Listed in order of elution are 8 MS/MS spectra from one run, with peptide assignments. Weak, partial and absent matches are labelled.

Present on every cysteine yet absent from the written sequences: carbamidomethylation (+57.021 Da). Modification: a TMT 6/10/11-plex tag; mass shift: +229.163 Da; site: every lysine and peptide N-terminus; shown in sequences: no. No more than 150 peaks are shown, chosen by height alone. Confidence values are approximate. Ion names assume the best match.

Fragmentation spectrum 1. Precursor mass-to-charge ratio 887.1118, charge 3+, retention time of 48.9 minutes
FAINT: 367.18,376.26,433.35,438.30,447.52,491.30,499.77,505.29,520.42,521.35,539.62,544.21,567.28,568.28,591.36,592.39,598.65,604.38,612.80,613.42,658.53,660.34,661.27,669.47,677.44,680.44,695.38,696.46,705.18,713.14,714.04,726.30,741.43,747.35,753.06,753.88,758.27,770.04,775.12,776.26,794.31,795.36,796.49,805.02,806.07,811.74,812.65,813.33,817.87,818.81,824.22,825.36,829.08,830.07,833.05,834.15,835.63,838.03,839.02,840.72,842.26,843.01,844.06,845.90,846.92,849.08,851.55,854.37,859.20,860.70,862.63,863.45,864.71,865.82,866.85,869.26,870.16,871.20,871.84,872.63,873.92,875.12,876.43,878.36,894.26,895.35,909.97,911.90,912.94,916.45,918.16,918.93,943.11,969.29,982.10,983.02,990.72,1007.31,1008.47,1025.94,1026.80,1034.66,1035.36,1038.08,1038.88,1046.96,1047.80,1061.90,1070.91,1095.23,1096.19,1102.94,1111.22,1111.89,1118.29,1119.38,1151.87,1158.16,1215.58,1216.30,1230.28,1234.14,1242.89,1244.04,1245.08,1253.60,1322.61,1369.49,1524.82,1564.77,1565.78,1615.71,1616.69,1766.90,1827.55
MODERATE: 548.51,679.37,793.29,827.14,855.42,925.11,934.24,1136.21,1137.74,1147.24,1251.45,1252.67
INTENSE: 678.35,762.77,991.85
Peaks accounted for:
| m/z | ion |
|---|---|
| 376.26 | y1 |
| 433.35 | y2 |
| 591.36 | y4 |
| 678.35 | y5 |
| 793.29 | y6 |
| 894.26 | y7 |
| 1007.31 | y8 |
| 1136.21 | y9 |
| 1251.45 | y10 |
| 1046.96 | y17(2+) |
| 1147.24 | y19(2+) |
| 367.18 | b1 |
| 438.30 | b2 |
| 567.28 | b3 |
| 824.22 | b5 |
| 548.51 | b7(2+) |
| 705.18 | b10(2+) |
| 762.77 | b11(2+) |
| 827.14 | b12(2+) |
| 934.24 | b14(2+) |
| 991.85 | b15(2+) |
| 876.43 | y7-H2O |
| 925.11 | b14-H2O(2+) |
| 568.28 | b3 isotope |
| 592.39 | y4 isotope |
| 679.37 | y5 isotope |
| 794.31 | y6 isotope |
| 825.36 | b5 isotope |
| 895.35 | y7 isotope |
| 1008.47 | y8 isotope |
Suggested sequence: HAEQERDELADEITN(deam)SASGK (99%)
Bonds covered: 14 of 19
Residues the ladder does not order: Q4-E5, R6-D7, E8-A10, A17-S18

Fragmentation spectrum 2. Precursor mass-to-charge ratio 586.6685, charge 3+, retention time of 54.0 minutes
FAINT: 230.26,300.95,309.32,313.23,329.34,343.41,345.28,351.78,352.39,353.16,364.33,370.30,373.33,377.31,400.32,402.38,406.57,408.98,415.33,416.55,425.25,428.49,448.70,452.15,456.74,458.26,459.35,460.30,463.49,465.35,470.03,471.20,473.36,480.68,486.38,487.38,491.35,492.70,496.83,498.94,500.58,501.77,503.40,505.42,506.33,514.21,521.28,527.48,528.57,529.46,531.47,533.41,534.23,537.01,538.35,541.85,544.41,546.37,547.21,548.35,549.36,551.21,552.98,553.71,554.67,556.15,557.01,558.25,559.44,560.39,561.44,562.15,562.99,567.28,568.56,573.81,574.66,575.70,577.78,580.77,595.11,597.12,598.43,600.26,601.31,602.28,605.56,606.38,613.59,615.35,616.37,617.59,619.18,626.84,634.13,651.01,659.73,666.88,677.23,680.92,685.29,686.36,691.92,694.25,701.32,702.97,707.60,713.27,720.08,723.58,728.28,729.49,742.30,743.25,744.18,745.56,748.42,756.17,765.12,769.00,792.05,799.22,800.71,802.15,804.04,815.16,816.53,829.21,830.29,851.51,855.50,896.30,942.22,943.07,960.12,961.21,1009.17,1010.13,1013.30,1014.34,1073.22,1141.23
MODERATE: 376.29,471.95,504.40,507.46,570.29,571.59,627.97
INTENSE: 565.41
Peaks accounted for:
| m/z | ion |
|---|---|
| 376.29 | y1 |
| 504.40 | y2 |
| 617.59 | y3 |
| 745.56 | y4 |
| 373.33 | y4(2+) |
| 816.53 | y5 |
| 415.33 | b5(2+) |
| 471.95 | b6(2+) |
| 507.46 | b7(2+) |
| 571.59 | b8(2+) |
| 627.97 | b9(2+) |
| 691.92 | b10(2+) |
| 377.31 | y1 isotope |
| 505.42 | y2 isotope |
Suggested sequence: N(deam)NNQQLAQLQK (40%) / NNN(deam)QQLAQLQK (30%) / NNNQ(deam)QLAQLQK (10%) / NN(deam)NQQLAQLQK (5%)

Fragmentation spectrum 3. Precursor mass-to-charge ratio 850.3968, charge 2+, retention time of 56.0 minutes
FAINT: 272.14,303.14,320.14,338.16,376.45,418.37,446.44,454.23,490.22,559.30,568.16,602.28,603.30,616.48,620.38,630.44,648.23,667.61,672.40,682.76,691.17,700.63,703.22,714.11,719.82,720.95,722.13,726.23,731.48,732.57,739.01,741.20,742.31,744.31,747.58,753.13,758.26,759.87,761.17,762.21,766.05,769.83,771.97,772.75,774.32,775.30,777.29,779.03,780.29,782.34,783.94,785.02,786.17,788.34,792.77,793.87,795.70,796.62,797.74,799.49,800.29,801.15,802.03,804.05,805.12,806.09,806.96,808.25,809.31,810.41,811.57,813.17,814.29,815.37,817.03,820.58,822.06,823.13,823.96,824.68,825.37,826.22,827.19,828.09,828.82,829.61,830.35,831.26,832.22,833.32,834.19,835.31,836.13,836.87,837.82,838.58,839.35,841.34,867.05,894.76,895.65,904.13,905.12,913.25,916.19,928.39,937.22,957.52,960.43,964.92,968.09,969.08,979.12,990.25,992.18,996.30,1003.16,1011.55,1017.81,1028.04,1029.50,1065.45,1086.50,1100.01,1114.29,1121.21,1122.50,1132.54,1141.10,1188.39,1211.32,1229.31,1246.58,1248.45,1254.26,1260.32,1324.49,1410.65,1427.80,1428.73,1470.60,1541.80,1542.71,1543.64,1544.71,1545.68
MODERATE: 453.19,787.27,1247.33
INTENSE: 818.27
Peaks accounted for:
| m/z | ion |
|---|---|
| 453.19 | y3 |
| 913.25 | y7 |
| 559.30 | b3 |
| 672.40 | b4 |
| 787.27 | b5 |
| 916.19 | b6 |
| 1132.54 | b8 |
| 1247.33 | b9 |
| 841.34 | precursor-H2O(2+) |
| 454.23 | y3 isotope |
| 788.34 | b5 isotope |
| 1248.45 | b9 isotope |
Suggested sequence: SEILDESEDYRD (99%)
Bonds covered: 6 of 11
Residues the ladder does not order: S1-I3, S7-E8, Y10-D12

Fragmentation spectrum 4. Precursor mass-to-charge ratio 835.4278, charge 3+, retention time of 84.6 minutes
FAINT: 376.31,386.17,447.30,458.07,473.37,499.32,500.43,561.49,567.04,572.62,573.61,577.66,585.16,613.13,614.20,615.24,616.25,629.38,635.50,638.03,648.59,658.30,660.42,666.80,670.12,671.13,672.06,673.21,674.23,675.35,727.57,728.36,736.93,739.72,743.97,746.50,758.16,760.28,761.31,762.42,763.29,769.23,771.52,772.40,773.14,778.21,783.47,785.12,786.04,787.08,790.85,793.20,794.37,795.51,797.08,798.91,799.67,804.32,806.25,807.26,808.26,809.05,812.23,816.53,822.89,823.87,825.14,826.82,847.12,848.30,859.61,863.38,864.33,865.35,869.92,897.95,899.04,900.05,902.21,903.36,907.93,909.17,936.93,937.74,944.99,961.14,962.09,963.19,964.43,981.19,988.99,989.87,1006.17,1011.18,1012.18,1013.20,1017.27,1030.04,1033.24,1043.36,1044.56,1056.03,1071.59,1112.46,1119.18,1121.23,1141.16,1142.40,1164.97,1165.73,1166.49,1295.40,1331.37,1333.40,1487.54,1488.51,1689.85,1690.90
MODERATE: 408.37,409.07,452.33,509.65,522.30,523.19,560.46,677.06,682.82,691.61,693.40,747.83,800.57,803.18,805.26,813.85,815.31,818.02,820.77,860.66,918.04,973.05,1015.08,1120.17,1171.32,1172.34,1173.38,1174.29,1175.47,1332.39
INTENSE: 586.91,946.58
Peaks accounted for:
| m/z | ion |
|---|---|
| 760.28 | y6 |
| 1332.39 | y12 |
| 666.80 | y12(2+) |
| 1689.85 | y15 |
| 815.31 | b3 |
| 408.37 | b3(2+) |
| 522.30 | b5(2+) |
| 586.91 | b6(2+) |
| 1333.40 | y12 isotope |
| 1690.90 | y15 isotope |
Suggested sequence: KLDVEEPDSAN(deam)SSFYSTR (90%)
Bonds covered: 4 of 17
Residues the ladder does not order: K1-D3, V4-E5, P7-S12, S13-R18

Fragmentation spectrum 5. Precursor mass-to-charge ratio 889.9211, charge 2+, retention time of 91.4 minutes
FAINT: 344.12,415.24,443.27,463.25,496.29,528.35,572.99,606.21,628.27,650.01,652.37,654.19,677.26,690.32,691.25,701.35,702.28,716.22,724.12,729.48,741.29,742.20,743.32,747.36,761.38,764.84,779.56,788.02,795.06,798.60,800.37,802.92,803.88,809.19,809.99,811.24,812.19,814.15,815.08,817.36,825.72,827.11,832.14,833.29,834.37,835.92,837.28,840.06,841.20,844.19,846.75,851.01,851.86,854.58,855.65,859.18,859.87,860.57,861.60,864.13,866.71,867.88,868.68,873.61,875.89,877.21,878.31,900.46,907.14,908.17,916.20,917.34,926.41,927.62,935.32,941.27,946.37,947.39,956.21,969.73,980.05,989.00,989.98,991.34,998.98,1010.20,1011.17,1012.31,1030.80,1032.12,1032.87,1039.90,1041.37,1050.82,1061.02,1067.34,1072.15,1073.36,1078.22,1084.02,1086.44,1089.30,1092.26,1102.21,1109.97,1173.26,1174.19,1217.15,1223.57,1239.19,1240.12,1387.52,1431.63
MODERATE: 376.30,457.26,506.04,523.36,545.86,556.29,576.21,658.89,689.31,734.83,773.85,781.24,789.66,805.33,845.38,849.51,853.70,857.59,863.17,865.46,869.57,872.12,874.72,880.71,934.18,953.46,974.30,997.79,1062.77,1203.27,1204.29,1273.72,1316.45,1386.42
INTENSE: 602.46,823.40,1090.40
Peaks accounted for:
| m/z | ion |
|---|---|
| 576.21 | y5 |
| 689.31 | y6 |
| 845.38 | y8 |
| 974.30 | y9 |
| 606.21 | b3 |
| 677.26 | b4 |
| 805.33 | b5 |
| 934.18 | b6 |
| 991.34 | b7 |
| 1090.40 | b8 |
| 1203.27 | b9 |
| 1316.45 | b10 |
| 1431.63 | b11 |
| 916.20 | b6-H2O |
| 1073.36 | b8-NH3 |
| 880.71 | precursor-H2O(2+) |
| 690.32 | y6 isotope |
| 935.32 | b6 isotope |
| 1204.29 | b9 isotope |
Suggested sequence: DNM(ox)AQEGVILDDVD (99%)
Bonds covered: 9 of 13
Residues the ladder does not order: D1-M3, D12-D14

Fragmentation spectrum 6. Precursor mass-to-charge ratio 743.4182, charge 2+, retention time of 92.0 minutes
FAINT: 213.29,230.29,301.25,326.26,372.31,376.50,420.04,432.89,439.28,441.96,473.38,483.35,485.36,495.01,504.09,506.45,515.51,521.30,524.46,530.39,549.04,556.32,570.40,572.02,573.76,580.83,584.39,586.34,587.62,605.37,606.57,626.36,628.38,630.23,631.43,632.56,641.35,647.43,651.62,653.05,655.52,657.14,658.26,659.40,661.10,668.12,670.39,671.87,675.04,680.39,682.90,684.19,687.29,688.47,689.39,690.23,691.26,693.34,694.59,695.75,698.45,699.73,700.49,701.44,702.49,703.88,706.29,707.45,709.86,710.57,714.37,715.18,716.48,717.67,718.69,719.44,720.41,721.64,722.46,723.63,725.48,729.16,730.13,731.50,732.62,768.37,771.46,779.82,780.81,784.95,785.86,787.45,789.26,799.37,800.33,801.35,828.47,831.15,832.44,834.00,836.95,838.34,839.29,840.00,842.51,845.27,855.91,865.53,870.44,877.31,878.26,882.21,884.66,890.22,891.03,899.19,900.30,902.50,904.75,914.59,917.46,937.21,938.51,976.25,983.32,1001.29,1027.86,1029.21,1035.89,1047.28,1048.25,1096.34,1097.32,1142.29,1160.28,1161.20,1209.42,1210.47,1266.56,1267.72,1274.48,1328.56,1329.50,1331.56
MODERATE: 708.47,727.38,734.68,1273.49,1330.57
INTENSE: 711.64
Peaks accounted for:
| m/z | ion |
|---|---|
| 1001.29 | y10 |
| 485.36 | b3 |
| 641.35 | b5 |
| 698.45 | b6 |
| 799.37 | b7 |
| 900.30 | b8 |
| 1047.28 | b9 |
| 1273.49 | b11 |
| 1330.57 | b12 |
| 983.32 | y10-H2O |
| 1096.34 | y11-H2O |
| 882.21 | b8-H2O |
| 800.33 | b7 isotope |
| 1048.25 | b9 isotope |
| 1097.32 | y11-H2O isotope |
| 1274.48 | b11 isotope |
| 1331.56 | b12 isotope |
Suggested sequence: AALVGGTTM(ox)IIGH (99%)
Bonds covered: 8 of 12
Residues the ladder does not order: A1-L3, V4-G5

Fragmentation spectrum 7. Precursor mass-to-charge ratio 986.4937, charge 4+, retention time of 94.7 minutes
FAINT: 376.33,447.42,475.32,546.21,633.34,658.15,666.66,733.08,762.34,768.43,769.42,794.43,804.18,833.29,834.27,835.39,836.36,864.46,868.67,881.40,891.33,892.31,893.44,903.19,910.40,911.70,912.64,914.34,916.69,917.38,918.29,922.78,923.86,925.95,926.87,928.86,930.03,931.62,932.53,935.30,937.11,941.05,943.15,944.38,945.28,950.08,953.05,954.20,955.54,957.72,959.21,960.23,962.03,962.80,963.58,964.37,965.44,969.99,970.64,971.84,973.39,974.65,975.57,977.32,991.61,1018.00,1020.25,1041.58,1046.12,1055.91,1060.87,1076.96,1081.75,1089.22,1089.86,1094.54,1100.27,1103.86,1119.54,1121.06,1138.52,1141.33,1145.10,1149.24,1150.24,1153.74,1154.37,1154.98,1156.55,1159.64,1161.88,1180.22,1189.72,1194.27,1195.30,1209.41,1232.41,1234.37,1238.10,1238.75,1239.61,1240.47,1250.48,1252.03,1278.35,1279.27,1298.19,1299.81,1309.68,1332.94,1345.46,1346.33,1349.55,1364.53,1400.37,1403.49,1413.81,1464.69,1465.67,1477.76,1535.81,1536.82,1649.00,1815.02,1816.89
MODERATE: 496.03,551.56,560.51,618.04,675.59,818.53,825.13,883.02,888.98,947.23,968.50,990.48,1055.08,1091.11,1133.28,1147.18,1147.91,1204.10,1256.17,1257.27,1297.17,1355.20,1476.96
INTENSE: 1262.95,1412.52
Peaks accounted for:
| m/z | ion |
|---|---|
| 990.48 | y4 |
| 496.03 | y4(2+) |
| 1119.54 | y5 |
| 560.51 | y5(2+) |
| 618.04 | y6(2+) |
| 675.59 | y7(2+) |
| 1464.69 | y8 |
| 1535.81 | y9 |
| 1649.00 | y10 |
| 825.13 | y10(2+) |
| 888.98 | y17(3+) |
| 1133.28 | y23(3+) |
| 475.32 | b3 |
| 546.21 | b4 |
| 633.34 | b5 |
| 762.34 | b6 |
| 891.33 | b7 |
| 818.53 | b11(2+) |
| 1091.11 | b16(2+) |
| 1147.91 | b17(2+) |
| 1204.10 | b18(2+) |
| 1297.17 | b20(2+) |
| 1412.52 | b22(2+) |
| 1476.96 | b23(2+) |
| 1189.72 | b26(3+) |
| 883.02 | b12(2+) or y17-H2O(3+) |
| 1055.08 | y21-H2O(3+) or b15(2+) |
| 892.31 | b7 isotope |
| 991.61 | y4 isotope |
| 1465.67 | y8 isotope |
| 1536.82 | y9 isotope |
Suggested sequence: SSAASEEEEEKESEEAILADDDEPCKK as its M+1 isotope (99%)
Bonds covered: 16 of 26
Residues the ladder does not order: S1-A3, E12-A16, P24-K26

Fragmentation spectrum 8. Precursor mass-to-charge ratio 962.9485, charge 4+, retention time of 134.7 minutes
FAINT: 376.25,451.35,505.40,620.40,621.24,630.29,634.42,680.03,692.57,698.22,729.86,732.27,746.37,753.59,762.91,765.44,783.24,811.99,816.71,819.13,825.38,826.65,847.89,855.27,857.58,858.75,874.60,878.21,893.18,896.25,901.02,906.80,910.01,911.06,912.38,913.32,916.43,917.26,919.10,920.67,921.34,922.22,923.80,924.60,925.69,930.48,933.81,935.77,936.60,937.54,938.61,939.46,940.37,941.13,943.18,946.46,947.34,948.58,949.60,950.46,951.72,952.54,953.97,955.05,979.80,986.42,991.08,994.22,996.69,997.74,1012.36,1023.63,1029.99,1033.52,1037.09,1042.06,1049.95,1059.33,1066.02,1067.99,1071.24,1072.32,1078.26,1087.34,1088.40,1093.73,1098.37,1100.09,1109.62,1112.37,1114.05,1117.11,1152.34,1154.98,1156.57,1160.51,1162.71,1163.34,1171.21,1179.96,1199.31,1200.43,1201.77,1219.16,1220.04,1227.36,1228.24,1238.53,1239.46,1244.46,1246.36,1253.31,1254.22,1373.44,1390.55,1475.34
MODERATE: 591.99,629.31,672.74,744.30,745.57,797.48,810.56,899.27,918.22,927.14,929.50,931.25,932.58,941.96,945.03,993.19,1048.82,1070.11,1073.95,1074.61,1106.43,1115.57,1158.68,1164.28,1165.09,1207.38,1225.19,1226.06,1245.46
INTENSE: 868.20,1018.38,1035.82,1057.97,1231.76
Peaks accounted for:
| m/z | ion |
|---|---|
| 376.25 | y1 |
| 505.40 | y2 |
| 634.42 | y3 |
| 797.48 | y4 |
| 912.38 | y5 |
| 698.22 | y10(2+) |
| 929.50 | y14(2+) |
| 1057.97 | y17(2+) |
| 1115.57 | y18(2+) |
| 1179.96 | y19(2+) |
| 1035.82 | y23(3+) |
| 629.31 | b4 |
| 744.30 | b5 |
| 986.42 | b7 |
| 672.74 | b8(2+) |
| 810.56 | b10(2+) |
| 868.20 | b11(2+) |
| 932.58 | b12(2+) |
| 630.29 | b4 isotope |
| 913.32 | y5 isotope |
Suggested sequence: QGVDDIEKFEDEGAGFEESSETGDYEEK and a sodium ion in place of a proton (+21.982 Da), position not fixed by the fragments (90%)

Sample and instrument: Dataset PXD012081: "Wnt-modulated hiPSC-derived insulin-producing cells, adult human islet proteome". Sample organism: Homo sapiens. Experimental condition: run type: fraction series; material: hiPSC-derived pancreatic endocrine cells and adult pancreatic islets (mixed in TMT pool); extract: basic pH reversed-phase peptide fraction. The protease used was trypsin. Spectra were recorded on Orbitrap Fusion using CID fragmentation. Fragments were measured at unit resolution, so match them within 0.5 m/z.